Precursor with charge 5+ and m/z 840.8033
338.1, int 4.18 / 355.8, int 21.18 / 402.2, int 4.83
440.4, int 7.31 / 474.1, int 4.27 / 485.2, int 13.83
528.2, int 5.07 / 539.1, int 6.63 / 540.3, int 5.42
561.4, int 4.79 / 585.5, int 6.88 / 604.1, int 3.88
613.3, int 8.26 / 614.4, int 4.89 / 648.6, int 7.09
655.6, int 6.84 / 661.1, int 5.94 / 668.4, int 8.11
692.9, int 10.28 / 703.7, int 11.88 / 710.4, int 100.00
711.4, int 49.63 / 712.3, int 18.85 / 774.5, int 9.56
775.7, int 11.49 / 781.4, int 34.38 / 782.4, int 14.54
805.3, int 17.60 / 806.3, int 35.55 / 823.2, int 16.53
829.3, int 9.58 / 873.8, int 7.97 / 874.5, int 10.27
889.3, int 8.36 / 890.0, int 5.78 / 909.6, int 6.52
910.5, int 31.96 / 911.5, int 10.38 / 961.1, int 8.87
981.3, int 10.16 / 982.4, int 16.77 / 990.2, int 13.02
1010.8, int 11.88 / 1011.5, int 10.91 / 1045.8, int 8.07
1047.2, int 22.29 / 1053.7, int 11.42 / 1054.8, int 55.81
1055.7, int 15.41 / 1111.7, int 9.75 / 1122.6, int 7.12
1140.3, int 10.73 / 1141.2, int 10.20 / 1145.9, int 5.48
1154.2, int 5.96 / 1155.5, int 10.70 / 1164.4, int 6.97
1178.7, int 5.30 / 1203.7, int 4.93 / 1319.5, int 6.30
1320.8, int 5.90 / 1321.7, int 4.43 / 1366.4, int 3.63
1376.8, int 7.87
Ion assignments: 710.4 y5, 1054.8 y18^2, 711.4 y5 M+1, 781.4 y6, 910.5 y7, 1047.2 b19^2, 355.8 y5^2, 782.4 y6 M+1, 485.2 y3, 703.7 y18^3, 1011.5 y17^2, 911.5 y7 M+1, 774.5 y13^2, 961.1 b26^3, 613.3 y4, 1045.8 y18-H2O^2, 1376.8 b25^2, 1320.8 y11, 528.2 b9^2, 1321.7 y11 M+1, 474.1 b4, 338.1 y2
Proposed peptide: N[Deamidated]PFNKPNIETGENHNGQSISNEN[Deamidated]DVKPISIEAPQFYR
P(correct): 15%
Next best: NPFN[Deamidated]KPNIETGENHNGQSISNEN[Deamidated]DVKPISIEAPQFYR, 10%; N[Deamidated]PFNKPNIETGENHN[Deamidated]GQSISNENDVKPISIEAPQFYR, 10%; N[Deamidated]PFNKPNIETGENHNGQSISN[Deamidated]ENDVKPISIEAPQFYR, 10%

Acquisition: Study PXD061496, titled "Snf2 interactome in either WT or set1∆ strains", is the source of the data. The specimen is from Saccharomyces cerevisiae. Protein cleavage by trypsin. These spectra were measured on Orbitrap Fusion. Fragments were measured at unit resolution, so match them within 0.5 m/z.